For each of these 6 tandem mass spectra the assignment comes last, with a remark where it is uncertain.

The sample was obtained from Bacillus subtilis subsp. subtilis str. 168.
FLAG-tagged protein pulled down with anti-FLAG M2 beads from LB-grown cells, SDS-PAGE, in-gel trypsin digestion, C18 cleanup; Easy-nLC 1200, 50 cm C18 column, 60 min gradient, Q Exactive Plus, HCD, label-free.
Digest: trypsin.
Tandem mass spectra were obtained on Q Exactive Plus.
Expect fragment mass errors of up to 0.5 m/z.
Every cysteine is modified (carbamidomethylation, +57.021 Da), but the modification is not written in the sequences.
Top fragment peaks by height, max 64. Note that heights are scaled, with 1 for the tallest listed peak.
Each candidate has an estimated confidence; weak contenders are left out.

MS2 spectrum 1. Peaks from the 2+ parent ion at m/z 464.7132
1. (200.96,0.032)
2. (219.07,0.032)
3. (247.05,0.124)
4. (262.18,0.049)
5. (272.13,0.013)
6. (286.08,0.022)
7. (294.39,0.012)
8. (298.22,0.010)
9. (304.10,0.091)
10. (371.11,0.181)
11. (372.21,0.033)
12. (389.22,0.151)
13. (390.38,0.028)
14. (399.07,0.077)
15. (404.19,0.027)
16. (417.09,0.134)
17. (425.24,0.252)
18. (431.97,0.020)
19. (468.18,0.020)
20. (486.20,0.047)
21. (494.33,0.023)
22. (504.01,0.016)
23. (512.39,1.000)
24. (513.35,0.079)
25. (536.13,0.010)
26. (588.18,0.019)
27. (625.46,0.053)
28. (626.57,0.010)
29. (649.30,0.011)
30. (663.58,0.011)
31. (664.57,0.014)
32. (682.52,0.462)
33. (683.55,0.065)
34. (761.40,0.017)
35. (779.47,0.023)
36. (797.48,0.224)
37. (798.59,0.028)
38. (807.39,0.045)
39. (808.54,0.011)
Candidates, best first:
1) MN[Deamidated]GLSYSR - high
Error: -0.2 ppm; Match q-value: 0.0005; Protein: Large ribosomal subunit protein bL20 (rplT, P55873); Order not shown by the fragments: S7-R8
Labelled peaks: y2+ 262.18, y3+ 425.24, y4+ 512.39, y5+ 625.46, y6+ 682.52, y7+ 797.48, b2+ 247.05, b3+ 304.10, b4+ 417.09, y4-H2O+ 494.33, y7-H2O+ 779.47, b3-H2O+ 286.08, b5-H2O+ 486.20, a2+ 219.07, a4+ 389.22, y4+ iso1 513.35, y5+ iso1 626.57, y6+ iso1 683.55, y7+ iso1 798.59

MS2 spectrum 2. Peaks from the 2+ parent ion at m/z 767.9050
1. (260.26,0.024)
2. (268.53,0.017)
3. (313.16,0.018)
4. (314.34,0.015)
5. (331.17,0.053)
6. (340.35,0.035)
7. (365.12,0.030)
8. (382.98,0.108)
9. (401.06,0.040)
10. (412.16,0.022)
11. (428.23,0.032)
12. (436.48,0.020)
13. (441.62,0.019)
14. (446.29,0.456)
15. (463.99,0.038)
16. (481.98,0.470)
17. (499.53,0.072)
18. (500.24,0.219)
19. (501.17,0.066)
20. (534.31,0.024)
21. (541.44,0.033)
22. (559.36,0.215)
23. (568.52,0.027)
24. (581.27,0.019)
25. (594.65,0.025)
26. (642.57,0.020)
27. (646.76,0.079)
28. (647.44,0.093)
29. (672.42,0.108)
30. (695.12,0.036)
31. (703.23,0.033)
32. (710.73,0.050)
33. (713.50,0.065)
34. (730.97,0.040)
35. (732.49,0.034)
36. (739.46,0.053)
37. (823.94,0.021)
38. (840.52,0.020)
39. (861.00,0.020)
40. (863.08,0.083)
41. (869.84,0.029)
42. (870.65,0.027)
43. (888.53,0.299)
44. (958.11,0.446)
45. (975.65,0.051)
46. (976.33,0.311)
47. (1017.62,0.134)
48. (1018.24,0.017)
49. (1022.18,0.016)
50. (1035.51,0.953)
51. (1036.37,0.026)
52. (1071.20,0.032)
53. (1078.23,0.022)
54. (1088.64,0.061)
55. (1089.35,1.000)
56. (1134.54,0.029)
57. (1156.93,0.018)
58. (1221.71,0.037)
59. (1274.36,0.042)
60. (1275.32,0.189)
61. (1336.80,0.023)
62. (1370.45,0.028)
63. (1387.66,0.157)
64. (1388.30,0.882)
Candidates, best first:
1) [Formyl]-AVDSVFDTILDALK - fairly high
Error: +1.8 ppm; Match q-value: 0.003; Protein: DNA-binding protein HU 1 (hbs, P08821); Order not shown by the fragments: A1-V2, D7-T8, L13-K14
Labelled peaks: y2+ 260.26, y3+ 331.17, y4+ 446.29, y5+ 559.36, y6+ 672.42, y8+ 888.53, y9+ 1035.51, y10+ 1134.54, y11+ 1221.71, y12+ 1336.80, b4+ 401.06, b5+ 500.24, b6+ 647.44, b8+ 863.08, b9+ 976.33, b10+ 1089.35, b12+ 1275.32, y3-H2O+ 313.16, y4-H2O+ 428.23, y9-H2O+ 1017.62, b4-H2O+ 382.98, b5-H2O+ 481.98, b5+ iso1 501.17, y9+ iso1 1036.37

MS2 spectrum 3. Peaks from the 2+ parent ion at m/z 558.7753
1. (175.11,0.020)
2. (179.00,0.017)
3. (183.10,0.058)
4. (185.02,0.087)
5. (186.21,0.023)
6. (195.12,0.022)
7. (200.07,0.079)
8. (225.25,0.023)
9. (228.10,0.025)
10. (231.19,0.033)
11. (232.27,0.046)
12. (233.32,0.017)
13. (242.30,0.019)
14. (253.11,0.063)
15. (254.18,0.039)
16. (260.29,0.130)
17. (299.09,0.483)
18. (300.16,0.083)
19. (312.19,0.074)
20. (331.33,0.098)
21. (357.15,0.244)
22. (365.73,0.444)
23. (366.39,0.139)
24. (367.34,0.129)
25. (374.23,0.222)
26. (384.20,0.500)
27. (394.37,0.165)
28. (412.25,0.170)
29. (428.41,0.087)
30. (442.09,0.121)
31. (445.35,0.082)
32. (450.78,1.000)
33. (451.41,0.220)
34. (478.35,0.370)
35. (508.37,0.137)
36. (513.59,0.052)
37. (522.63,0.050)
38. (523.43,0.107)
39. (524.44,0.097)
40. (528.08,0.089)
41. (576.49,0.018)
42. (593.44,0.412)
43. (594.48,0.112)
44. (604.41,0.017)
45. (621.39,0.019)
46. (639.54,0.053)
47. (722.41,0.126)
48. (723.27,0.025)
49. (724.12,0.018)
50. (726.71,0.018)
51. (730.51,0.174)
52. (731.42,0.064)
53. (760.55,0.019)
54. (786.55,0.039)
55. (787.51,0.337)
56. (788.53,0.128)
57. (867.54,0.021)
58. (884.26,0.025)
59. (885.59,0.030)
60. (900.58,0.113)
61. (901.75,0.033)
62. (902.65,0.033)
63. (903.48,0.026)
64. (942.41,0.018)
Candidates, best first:
1) TDLGHN[Deamidated]FVGR - high
Error: +0.1 ppm; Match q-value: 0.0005; Protein: Cell wall-associated protease (wprA, P54423); Order not shown by the fragments: G9-R10
Labelled peaks: y2+ 232.27, y3+ 331.33, y4+ 478.35, y5+ 593.44, y6+ 730.51, y6++ 365.73, y7+ 787.51, y7++ 394.37, y8+ 900.58, y8++ 450.78, y9++ 508.37, b7+ 786.55, b8+ 885.59, b3-H2O+ 312.19, b6-H2O+ 621.39, b8-H2O+ 867.54, y5+ iso1 594.48, y6+ iso1 731.42, y7+ iso1 788.53, y8+ iso1 901.75

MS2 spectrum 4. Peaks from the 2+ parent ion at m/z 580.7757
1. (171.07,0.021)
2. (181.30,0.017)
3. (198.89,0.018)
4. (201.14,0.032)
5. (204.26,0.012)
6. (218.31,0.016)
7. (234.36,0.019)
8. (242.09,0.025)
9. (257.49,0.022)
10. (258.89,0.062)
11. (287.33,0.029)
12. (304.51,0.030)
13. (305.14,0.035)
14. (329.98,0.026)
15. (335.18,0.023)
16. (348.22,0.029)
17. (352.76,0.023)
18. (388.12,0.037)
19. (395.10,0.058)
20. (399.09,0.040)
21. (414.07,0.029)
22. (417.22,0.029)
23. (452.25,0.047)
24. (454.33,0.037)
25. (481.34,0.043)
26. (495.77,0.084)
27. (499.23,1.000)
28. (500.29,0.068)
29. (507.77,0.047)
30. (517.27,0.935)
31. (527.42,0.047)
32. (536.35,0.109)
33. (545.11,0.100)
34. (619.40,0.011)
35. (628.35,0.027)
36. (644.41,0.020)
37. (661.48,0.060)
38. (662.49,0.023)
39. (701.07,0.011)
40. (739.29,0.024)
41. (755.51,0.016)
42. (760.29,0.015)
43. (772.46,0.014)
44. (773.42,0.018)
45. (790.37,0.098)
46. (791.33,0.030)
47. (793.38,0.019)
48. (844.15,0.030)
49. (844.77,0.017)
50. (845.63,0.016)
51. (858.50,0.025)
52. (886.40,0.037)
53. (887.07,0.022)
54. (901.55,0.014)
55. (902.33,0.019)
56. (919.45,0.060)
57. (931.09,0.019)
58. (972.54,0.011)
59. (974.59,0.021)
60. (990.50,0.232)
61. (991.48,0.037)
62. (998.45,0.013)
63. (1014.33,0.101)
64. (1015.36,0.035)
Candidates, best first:
1) AVAEQ[Deamidated]KEEQGA - high
Error: +1.0 ppm; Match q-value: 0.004; Protein: Large ribosomal subunit protein uL10 (rplJ, P42923); Order not shown by the fragments: G10-A11
Labelled peaks: y6+ 661.48, y7+ 790.37, y8+ 919.45, y9+ 990.50, y9++ 495.77, y10++ 545.11, b2+ 171.07, b3+ 242.09, b5+ 500.29, b6+ 628.35, b8+ 886.40, b9+ 1014.33, a8+ 858.50, b10++ or y10-H2O++ 536.35, y6+ iso1 662.49, y7+ iso1 791.33, y9+ iso1 991.48, b9+ iso1 1015.36

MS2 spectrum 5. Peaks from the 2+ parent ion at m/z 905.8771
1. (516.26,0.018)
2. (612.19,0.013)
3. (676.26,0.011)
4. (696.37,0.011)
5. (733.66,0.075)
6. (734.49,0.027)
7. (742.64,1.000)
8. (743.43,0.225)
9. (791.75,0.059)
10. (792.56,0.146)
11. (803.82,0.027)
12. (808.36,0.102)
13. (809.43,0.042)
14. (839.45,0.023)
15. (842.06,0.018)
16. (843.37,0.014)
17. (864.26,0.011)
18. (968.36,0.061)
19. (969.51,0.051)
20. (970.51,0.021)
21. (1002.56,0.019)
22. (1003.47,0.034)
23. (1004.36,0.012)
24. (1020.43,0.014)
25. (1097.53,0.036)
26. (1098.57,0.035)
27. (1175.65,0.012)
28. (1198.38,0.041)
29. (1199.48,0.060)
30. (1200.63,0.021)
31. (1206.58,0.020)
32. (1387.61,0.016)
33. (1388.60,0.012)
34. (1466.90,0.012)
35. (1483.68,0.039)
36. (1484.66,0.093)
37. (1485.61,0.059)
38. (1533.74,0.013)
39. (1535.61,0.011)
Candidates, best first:
1) LN[Deamidated]VPGMTECPSCGEMK - very low
Labelled peaks: y7+ 808.36, y8+ 968.36, y9+ 1097.53, y10+ 1198.38, y13+ 1483.68, y13++ 742.64, y14++ 791.75, b9+ 1003.47, y7+ iso1 809.43, b9+ iso1 1004.36

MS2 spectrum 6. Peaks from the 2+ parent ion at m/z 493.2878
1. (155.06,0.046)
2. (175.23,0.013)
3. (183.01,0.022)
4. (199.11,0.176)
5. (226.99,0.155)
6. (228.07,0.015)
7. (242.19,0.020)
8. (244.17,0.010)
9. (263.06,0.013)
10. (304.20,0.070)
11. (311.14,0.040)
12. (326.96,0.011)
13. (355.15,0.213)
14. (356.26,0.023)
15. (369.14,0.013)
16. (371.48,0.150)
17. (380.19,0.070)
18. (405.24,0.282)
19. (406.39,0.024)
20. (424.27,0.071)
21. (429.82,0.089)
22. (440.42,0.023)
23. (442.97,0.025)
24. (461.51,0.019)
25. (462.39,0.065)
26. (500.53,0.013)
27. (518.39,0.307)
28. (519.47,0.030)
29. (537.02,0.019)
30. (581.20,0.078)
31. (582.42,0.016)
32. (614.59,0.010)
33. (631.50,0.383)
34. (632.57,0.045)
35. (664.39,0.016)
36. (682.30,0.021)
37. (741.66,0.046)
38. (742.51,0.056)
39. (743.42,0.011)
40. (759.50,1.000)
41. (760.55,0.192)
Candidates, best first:
1) [Delta:H(2)C(2)]-TVQLLTER - medium
Labelled peaks: y2+ 304.20, y3+ 405.24, y4+ 518.39, y5+ 631.50, y6+ 759.50, y6++ 380.19, y7++ 429.82, b2+ 226.99, b3+ 355.15, b5+ 581.20, b6+ 682.30, y6-NH3+ 742.51, y6-H2O++ 371.48, a2+ 199.11, b3+ iso1 356.26, y3+ iso1 406.39, y4+ iso1 519.47, y5+ iso1 632.57, y6-NH3+ iso1 743.42, y6+ iso1 760.55